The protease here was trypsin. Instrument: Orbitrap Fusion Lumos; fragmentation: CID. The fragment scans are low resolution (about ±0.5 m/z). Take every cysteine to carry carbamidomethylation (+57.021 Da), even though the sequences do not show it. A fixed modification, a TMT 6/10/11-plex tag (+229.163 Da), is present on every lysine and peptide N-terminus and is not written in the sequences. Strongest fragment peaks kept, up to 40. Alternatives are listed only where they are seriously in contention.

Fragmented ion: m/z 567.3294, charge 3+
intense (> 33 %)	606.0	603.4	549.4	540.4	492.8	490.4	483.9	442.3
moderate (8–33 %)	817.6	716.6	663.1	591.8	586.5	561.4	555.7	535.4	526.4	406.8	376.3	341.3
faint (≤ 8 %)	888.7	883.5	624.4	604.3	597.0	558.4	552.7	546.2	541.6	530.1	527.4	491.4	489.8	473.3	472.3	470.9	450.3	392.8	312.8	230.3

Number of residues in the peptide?
11 residues in total.

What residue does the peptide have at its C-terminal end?
K, lysine.

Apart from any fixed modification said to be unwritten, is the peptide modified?
No modifications to list.

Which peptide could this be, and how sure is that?
AWHGMATLLNK (99%)

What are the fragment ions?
{"312.8": "b3++", "341.3": "b4++", "376.3": "y1+", "406.8": "b5++", "442.3": "b6++", "472.3": "y2-H2O+", "473.3": "y2-NH3+", "483.9": "b7-H2O++", "490.4": "y2+", "491.4": "y2+ iso1", "492.8": "b7++", "530.1": "y8-H2O++", "540.4": "b8-H2O++", "549.4": "b8++", "561.4": "prec-H2O+++", "586.5": "y3-NH3+", "597.0": "b9-H2O++", "603.4": "y3+", "604.3": "y3+ iso1", "606.0": "b9++", "624.4": "b3+", "663.1": "b10++", "716.6": "y4+", "817.6": "y5+", "883.5": "b6+", "888.7": "y6+"}

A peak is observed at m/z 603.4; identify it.
m/z 603.4 is labelled y3+, which refers to the last 3 residues (LNK), charge 1+.